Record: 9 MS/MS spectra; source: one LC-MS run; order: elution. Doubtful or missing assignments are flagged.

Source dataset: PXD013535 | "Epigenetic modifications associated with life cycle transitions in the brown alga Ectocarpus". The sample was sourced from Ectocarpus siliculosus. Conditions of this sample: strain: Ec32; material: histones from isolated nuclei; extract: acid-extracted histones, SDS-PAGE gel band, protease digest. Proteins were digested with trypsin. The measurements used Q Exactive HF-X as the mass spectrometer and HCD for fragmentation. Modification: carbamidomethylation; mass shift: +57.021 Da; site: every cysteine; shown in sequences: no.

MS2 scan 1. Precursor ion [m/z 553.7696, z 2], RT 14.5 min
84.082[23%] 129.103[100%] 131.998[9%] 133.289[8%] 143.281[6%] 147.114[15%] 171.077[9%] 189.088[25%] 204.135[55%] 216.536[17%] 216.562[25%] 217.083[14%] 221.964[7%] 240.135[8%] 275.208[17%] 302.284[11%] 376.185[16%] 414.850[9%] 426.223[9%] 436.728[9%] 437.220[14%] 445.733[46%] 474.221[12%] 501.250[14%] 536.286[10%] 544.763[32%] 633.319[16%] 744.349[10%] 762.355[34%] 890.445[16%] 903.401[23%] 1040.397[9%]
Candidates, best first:
* SEKEEKGDGK, 95%
Annotation:
mz,ion
147.114,y1 +K
204.135,y2 +G
376.185,y4 +GD
633.319,y6 +EK
762.355,y7 +E
890.445,y8 +K
445.733,y8(2+)
217.083,b2 +SE
474.221,b4 +KE
903.401,b8
129.103,y1-18
744.349,y7-18
436.728,y8-18(2+)
437.220,y8-17(2+)
501.250,y9-18(2+)
189.088,a2
544.763,prec-18(2+)
84.082,immonium K-17

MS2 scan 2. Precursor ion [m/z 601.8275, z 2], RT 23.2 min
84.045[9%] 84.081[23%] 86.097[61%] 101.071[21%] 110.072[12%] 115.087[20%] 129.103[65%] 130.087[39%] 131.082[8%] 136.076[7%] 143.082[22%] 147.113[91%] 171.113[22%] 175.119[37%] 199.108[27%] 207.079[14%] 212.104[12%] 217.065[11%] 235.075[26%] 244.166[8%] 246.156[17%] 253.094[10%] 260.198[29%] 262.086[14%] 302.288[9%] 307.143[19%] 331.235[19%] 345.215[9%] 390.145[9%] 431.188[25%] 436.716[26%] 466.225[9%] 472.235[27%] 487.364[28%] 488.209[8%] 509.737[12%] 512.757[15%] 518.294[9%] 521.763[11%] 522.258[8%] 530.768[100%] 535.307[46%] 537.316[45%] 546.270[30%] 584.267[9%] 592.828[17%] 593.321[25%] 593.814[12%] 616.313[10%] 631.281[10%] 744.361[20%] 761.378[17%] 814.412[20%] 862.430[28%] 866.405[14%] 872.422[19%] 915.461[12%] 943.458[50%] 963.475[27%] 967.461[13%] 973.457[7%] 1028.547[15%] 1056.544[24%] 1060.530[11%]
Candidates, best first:
* ERNGSSIQAIK, 85%
Annotation:
mz,ion
147.113,y1 +K
260.198,y2 +I
331.235,y3 +A
631.281,b6
744.361,b7 +I
872.422,b8 +Q
436.716,b8(2+)
943.458,b9 +A
472.235,b9(2+)
1056.544,b10 +I
129.103,y1-18
130.087,y1-17
307.143,b6-18(2+)
915.461,a9
1028.547,a10
592.828,prec-18(2+)
593.321,prec-17(2+)
84.045,immonium E-18
84.081,immonium K-17
86.097,immonium L/I
101.071,immonium Q

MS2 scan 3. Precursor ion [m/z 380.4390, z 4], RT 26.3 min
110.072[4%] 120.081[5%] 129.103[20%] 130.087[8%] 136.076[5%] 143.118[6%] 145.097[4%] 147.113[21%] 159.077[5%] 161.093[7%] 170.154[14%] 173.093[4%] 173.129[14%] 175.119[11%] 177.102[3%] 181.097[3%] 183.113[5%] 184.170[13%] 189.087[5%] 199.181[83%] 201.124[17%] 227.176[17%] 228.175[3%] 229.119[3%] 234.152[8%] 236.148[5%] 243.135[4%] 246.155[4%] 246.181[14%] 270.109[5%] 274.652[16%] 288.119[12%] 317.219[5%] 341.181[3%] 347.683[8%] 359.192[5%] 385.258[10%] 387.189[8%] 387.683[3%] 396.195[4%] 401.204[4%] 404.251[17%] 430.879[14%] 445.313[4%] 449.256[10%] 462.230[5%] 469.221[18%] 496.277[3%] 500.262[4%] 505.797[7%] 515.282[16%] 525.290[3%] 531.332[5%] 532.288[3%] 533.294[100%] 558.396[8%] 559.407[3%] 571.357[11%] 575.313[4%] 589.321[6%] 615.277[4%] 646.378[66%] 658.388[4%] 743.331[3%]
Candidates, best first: unidentified

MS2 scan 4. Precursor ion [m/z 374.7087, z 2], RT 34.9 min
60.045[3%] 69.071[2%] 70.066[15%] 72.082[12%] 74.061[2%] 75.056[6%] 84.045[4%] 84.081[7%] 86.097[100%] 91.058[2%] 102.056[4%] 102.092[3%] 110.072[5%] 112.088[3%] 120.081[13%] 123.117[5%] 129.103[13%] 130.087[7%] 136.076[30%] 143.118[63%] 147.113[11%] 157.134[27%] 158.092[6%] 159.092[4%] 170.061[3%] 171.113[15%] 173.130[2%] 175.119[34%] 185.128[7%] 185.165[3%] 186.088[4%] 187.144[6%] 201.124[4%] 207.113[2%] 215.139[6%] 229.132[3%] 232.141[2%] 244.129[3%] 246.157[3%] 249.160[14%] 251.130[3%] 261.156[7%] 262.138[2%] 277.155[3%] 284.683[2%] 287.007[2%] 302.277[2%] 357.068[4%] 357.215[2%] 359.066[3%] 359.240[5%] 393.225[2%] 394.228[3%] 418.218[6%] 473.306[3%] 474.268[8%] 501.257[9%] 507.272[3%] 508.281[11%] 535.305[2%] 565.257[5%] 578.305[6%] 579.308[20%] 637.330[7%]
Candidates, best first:
* GIANFAR, 75%
Annotation:
mz,ion
175.119,y1 +R
246.157,y2 +A
393.225,y3 +F
507.272,y4 +N
578.305,y5 +A
171.113,b2 +GI
158.092,y1-17
229.132,y2-17
143.118,a2
157.134,internal-IA-28
185.128,internal-IA
186.088,internal-AN
86.097,immonium L/I
112.088,immonium R-17
120.081,immonium F

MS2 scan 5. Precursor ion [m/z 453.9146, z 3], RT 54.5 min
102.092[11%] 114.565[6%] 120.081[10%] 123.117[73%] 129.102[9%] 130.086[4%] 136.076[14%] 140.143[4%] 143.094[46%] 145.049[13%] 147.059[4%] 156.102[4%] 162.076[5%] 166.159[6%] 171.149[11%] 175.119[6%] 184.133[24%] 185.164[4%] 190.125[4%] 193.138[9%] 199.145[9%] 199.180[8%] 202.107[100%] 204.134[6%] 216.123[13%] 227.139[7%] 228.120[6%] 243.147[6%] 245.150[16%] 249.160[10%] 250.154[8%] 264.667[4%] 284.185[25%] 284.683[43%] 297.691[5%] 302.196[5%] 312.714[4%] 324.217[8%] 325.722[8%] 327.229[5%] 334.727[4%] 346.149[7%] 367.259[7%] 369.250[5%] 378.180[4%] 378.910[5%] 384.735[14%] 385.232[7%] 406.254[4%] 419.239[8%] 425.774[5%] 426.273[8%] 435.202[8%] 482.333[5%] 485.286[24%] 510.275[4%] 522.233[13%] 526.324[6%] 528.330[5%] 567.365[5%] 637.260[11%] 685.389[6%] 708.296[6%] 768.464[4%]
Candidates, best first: unassigned

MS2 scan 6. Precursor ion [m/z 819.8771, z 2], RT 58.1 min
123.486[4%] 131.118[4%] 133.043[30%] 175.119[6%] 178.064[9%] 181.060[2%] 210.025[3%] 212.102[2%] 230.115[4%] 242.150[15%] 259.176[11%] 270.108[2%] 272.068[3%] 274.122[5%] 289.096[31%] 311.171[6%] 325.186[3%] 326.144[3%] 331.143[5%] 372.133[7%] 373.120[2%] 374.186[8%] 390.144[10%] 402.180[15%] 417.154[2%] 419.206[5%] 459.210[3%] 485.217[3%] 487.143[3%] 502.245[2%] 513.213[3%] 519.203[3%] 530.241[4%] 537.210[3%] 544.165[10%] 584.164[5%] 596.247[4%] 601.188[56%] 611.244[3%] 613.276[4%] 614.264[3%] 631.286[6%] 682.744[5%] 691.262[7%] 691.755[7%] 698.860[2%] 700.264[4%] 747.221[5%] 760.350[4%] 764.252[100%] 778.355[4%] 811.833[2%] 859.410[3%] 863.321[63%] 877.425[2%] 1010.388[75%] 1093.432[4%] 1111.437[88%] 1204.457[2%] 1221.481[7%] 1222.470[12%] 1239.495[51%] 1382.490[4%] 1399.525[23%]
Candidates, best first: no reliable match

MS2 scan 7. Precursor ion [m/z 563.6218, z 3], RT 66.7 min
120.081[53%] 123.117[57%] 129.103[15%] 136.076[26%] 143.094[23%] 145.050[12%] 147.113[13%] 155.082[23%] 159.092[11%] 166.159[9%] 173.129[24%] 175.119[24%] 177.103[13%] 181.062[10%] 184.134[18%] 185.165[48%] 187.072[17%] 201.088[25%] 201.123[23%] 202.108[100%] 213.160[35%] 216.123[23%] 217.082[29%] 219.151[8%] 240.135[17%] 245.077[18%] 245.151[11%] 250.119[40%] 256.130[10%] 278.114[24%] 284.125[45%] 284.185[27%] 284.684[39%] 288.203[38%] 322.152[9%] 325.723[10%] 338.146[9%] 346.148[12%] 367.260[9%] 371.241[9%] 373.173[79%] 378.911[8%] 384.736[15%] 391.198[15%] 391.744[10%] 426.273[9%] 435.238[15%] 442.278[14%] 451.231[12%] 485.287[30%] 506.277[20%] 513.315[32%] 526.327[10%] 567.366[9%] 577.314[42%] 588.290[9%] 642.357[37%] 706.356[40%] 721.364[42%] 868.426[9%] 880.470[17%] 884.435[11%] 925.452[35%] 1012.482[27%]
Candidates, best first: no reliable match

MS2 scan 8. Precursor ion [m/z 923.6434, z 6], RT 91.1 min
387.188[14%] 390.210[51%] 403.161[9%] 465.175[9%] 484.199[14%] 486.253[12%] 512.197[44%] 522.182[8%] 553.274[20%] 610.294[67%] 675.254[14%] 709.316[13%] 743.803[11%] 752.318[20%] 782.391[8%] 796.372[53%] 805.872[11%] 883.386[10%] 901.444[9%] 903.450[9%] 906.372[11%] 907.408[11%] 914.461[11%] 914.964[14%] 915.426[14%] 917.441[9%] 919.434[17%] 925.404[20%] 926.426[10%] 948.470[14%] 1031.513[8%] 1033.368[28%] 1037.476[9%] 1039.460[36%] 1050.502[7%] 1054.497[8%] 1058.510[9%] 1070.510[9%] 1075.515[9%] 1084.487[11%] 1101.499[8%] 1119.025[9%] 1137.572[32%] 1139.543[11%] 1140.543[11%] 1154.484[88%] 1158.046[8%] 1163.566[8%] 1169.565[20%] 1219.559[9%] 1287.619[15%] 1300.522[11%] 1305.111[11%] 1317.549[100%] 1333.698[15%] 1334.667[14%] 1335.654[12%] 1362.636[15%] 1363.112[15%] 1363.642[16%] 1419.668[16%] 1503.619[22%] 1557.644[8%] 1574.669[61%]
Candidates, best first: not identified

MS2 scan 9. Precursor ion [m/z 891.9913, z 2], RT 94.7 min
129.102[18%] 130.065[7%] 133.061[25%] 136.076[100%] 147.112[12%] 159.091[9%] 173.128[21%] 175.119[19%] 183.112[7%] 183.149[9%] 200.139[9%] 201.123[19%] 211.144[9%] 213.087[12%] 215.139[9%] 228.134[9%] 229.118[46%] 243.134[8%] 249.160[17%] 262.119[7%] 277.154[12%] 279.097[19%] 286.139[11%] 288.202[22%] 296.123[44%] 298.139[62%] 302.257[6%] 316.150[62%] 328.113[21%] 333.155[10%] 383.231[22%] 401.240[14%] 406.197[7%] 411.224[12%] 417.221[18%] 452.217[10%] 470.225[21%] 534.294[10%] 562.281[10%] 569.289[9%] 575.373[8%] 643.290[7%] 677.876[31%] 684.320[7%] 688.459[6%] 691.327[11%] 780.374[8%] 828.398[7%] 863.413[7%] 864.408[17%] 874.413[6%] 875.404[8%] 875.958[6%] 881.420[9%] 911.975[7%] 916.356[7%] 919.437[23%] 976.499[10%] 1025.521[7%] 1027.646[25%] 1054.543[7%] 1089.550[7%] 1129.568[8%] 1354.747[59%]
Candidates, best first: none found